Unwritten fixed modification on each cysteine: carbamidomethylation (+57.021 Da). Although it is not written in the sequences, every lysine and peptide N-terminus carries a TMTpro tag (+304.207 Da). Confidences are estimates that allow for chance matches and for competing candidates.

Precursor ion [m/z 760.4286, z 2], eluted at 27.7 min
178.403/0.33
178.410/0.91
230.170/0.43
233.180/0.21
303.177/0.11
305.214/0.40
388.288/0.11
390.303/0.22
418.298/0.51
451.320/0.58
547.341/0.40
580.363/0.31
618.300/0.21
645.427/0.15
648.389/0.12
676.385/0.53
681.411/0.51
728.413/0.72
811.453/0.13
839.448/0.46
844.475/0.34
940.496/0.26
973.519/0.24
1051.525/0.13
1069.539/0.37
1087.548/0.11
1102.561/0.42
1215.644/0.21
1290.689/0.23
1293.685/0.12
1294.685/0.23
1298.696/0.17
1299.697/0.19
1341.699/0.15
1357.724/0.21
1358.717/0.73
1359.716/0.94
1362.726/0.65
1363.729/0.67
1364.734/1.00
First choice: LEEYTEK - 0.99
Mods: only the fixed ones | Calculated mass: 1518.8427 Da | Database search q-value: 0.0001 | From protein: Mitochondrial genome maintenance exonuclease 1 (MGME1, Q9BQP7) | Residues: 325-331 | Species: Homo sapiens | Order not fixed by the main ion series: none
Fragment annotation: y1+ (451.320) | b3+ (676.385) | y3+ (681.411) | b1+ (418.298) | b4+ (839.448) | y6+ (1102.561) | cleaved tag (305.214) | b2+ (547.341) | b6+ (1069.539) | y4+ (844.475) | y2+ (580.363) | b5+ (940.496) | y5+ (973.519) | a1+ (390.303) | a4+ (811.453) | b6-H2O+ (1051.525) | a3+ (648.389)

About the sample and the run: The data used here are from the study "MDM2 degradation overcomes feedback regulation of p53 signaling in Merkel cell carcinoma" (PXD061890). Organism(s): Homo sapiens. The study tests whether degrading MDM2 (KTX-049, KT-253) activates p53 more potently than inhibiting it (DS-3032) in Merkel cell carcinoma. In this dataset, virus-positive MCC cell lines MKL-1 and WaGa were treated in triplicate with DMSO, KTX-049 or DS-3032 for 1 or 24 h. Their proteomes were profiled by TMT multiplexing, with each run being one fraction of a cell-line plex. Proteins were subjected to digestion with trypsin. Spectra from Orbitrap Fusion Lumos, fragmentation method HCD.